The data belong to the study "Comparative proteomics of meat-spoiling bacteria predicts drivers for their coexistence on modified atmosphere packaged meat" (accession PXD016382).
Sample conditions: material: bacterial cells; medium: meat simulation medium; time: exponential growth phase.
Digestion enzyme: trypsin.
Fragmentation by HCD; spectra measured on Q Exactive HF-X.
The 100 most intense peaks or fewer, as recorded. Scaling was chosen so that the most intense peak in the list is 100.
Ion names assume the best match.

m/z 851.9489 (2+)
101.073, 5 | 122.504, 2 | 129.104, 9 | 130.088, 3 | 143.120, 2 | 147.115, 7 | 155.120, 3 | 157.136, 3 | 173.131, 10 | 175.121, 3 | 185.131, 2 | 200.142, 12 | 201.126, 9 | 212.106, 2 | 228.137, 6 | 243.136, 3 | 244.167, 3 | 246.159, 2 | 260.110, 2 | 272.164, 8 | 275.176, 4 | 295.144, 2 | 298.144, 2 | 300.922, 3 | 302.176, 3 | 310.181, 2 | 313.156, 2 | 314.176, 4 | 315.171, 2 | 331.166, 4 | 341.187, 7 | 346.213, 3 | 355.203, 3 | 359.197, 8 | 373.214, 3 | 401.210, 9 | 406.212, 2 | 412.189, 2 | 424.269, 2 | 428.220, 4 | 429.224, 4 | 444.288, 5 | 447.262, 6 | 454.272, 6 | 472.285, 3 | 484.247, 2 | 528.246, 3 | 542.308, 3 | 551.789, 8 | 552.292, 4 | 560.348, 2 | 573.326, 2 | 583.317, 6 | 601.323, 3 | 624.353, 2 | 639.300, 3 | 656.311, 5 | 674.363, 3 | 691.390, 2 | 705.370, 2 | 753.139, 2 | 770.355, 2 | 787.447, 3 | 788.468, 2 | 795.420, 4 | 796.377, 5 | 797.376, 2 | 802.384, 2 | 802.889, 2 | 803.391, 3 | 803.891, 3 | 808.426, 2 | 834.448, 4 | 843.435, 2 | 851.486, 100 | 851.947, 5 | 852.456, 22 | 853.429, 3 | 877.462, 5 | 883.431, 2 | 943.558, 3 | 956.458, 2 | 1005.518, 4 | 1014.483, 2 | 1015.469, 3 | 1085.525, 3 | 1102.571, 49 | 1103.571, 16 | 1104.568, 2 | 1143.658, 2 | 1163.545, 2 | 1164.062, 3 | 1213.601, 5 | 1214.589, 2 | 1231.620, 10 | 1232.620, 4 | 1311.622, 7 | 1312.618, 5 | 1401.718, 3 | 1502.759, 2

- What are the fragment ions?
  Imm-Q: 101.073
y1-H2O+: 129.104
y1-NH3+: 130.088
y1+: 147.115
a2+: 173.131
b2+: 201.126
int IE: 243.136
int TGI: 272.164
y2+: 275.176
b3+: 302.176
b4-H2O+: 341.187
y3+: 346.213
b4+: 359.197
int TGIE: 401.210
int PGAGE: 412.189
a5+: 444.288
y4+: 447.262
b5-H2O+: 454.272
b5+: 472.285
y11++: 551.789
y11++ 13C: 552.292
y5+: 560.348
b6-H2O+: 583.317
b6+: 601.323
y6-NH3+: 674.363
y6+: 691.390
b9-H2O+: 808.426
precursor-NH3++: 843.435
precursor++: 851.947
y8+: 877.462
y10+: 1005.518
y11+: 1102.571
y11+ 13C: 1103.571
y11+ 13C2: 1104.568
y12-H2O+: 1213.601
y12-NH3+: 1214.589
y12+: 1231.620
y12+ 13C: 1232.620
y14+: 1401.718
y15+: 1502.759

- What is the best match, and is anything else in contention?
  #1 TVTGIEPGAGEMITAQK (99%)

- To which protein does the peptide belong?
  ABC transporter permease/substrate binding protein (KII88_02835, A0AB35FXZ7, Leuconostoc gelidum), residues 423 to 439 (not unique: other genes encoding it, 1).